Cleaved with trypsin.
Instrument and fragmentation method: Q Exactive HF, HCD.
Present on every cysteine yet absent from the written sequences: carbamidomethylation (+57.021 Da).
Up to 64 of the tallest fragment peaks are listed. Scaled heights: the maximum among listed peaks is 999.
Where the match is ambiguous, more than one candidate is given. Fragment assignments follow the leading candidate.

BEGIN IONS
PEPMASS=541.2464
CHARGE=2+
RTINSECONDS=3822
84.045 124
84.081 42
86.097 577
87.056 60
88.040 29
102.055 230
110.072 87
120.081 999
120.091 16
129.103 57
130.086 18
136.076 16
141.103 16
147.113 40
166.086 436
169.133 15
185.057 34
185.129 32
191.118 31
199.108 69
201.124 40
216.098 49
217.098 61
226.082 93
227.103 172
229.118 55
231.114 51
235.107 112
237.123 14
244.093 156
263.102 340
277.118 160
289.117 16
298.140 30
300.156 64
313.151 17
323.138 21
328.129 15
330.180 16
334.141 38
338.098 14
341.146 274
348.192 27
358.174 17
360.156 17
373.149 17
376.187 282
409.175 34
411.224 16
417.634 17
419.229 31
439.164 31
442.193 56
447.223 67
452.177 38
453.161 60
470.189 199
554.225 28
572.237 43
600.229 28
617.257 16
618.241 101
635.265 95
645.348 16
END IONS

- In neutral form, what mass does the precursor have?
  Taking the proton mass 1.00728 off the m/z and then multiplying by 2 gives 1080.478 Da.

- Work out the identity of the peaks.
  84.045 = E-H2O immonium, 86.097 = L/I immonium, 87.056 = N immonium, 88.040 = D immonium, 102.055 = E immonium, 120.081 = F immonium, 166.086 = y1, 185.129 = LA internal, 199.108 = PE-CO internal, 201.124 = DL-CO internal, 216.098 = EN-CO internal, 226.082 = EN-H2O internal, 227.103 = PE internal, 229.118 = DL internal, 235.107 = a2, 244.093 = EN internal, 263.102 = b2, 277.118 = y2-H2O, 298.140 = APE internal, 300.156 = DLA internal, 341.146 = PEN internal, 348.192 = a3, 358.174 = b3-H2O, 376.187 = b3, 409.175 = y3, 411.224 = LAPE internal, 419.229 = a4, 447.223 = b4, 470.189 = PENE internal, 617.257 = y5-H2O, 618.241 = y5-NH3, 635.265 = y5

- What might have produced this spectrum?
  FDLAPENEF (confidence 98%)

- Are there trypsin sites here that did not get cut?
  None.

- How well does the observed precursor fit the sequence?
  Using the theoretical m/z of 541.2455, one obtains an error of +1.7 ppm.